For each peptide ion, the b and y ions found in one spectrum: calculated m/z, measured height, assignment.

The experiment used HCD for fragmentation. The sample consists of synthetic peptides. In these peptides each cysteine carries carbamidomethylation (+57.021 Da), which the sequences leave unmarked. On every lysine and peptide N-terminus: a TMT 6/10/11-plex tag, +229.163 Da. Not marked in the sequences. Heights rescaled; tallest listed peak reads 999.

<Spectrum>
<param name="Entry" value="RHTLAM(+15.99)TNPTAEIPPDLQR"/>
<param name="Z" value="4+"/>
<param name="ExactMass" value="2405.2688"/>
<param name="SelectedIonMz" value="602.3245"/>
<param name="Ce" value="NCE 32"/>
<mass>175.119 314.674 363.201 416.262 531.289 585.816 628.341 675.854 684.866 720.385 725.394 784.906 841.448</mass>
<h>43 43 565 130 43 391 261 130 130 261 999 782 43</h>
<ann>"y1" "y5++" "y6++" "y3" "y4" "b8++" "y5" "y12++" "b10++" "b11++" "y6" "b12++" "b13++"</ann>
</Spectrum>

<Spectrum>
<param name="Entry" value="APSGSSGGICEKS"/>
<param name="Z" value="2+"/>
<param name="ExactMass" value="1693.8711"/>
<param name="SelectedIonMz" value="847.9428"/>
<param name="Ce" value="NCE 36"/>
<mass>301.207 398.260 463.308 485.292 542.314 592.350 629.346 649.316 697.843 716.378 752.381 773.399 795.422 830.421 865.465 922.487 943.505 979.508 1066.540 1103.535 1153.572 1210.594 1232.578 1297.625 1394.678</mass>
<h>999 40 250 60 40 110 60 20 250 60 250 40 170 80 40 60 80 120 90 30 40 90 80 70 480</h>
<ann>"b1" "b2" "y2" "b3" "b4" "y3" "b5" "y11++" "y12++" "b6" "y4" "b7" "b12++" "b8" "y5" "y6" "b9" "y7" "y8" "b10" "y9" "y10" "b11" "y11" "y12"</ann>
</Spectrum>

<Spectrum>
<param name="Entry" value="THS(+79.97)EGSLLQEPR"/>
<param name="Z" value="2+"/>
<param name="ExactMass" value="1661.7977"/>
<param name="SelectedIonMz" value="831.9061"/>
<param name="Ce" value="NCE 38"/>
<mass>175.119 272.172 331.218 454.689 468.277 529.273 642.357 842.473 899.495 1028.537</mass>
<h>170 999 290 30 140 50 70 60 210 140</h>
<ann>"y1" "y2" "b1" "b6++" "b2" "y4" "y5" "y7" "y8" "y9"</ann>
</Spectrum>

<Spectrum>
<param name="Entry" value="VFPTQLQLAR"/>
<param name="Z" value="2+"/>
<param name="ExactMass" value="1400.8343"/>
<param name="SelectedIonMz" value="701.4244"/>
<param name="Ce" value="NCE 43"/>
<mass>175.119 246.156 329.239 359.240 476.307 487.299 573.360 600.383 674.407 728.441 802.466 829.489 915.550 926.542 1043.609 1073.610</mass>
<h>659 110 999 80 470 60 10 50 90 40 190 40 60 220 30 140</h>
<ann>"y1" "y2" "b1" "y3" "b2" "y4" "b3" "y5" "b4" "y6" "b5" "y7" "b6" "y8" "b7" "y9"</ann>
</Spectrum>

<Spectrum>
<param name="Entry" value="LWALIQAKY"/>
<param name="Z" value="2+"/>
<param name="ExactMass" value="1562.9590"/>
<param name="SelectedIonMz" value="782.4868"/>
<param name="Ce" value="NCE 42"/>
<mass>343.254 529.334 539.339 600.371 610.376 691.950 713.455 738.435 826.539 851.519 954.597 964.603 1025.635 1035.640 1221.719</mass>
<h>789 609 290 999 340 40 729 360 350 300 210 180 70 150 110</h>
<ann>"b1" "b2" "y2" "b3" "y3" "b8++" "b4" "y4" "b5" "y5" "b6" "y6" "b7" "y7" "y8"</ann>
</Spectrum>